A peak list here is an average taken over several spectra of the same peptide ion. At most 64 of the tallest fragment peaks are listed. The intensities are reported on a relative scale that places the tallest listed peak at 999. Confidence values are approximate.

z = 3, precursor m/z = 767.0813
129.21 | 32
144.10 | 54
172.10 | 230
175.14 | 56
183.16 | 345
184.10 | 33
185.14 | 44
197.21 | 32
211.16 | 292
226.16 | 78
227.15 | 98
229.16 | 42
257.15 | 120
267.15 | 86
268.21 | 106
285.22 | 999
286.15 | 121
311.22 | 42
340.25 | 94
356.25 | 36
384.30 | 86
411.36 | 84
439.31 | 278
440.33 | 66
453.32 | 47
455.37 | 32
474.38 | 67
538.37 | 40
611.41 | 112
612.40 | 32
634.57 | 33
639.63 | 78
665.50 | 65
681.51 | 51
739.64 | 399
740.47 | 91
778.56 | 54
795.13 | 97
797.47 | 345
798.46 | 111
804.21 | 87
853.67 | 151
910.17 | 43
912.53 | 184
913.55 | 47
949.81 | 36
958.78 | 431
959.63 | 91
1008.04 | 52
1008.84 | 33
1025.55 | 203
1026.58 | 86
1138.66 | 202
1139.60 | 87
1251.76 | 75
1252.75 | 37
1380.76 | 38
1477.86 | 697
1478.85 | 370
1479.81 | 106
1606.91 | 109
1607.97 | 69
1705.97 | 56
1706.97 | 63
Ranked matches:
1. NGLVPIVEPEILLDGEHGIER | high
Elemental formula: C102H167N27O33; Calculated mass: 2298.2220 Da; Explained intensity: 74%; Bonds covered: 17 of 20; Stretches of unproven order: N1-G2, G18-E20
Matched peaks: 144.10 is a2, 172.10 is b2, 175.14 is y1, 257.15 is a3, 267.15 is b3-H2O, 268.21 is b3-NH3, 285.22 is b3, 356.25 is a4, 384.30 is b4, 453.32 is a5, 474.38 is y4, 611.41 is y5, 612.40 is y5 13C, 639.63 is y17^3, 665.50 is a7, 739.64 is y13^2, 740.47 is y6, 795.13 is y14-H2O^2, 797.47 is y7, 798.46 is y7 13C, 804.21 is y14^2, 853.67 is y15^2, 910.17 is y16^2, 912.53 is y8, 949.81 is y17-H2O^2, 958.78 is y17^2, 1008.04 is y18^2, 1025.55 is y9, 1026.58 is y9 13C, 1138.66 is y10, 1139.60 is y10 13C, 1251.76 is y11, 1252.75 is y11 13C, 1380.76 is y12, 1477.86 is y13, 1478.85 is y13 13C, 1606.91 is y14, 1607.97 is y14 13C, 1705.97 is y15, 1706.97 is y15 13C

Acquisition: The sample under study is from Zea mays. The experiment used HCD for fragmentation. Fragment m/z values are accurate only to about 0.5.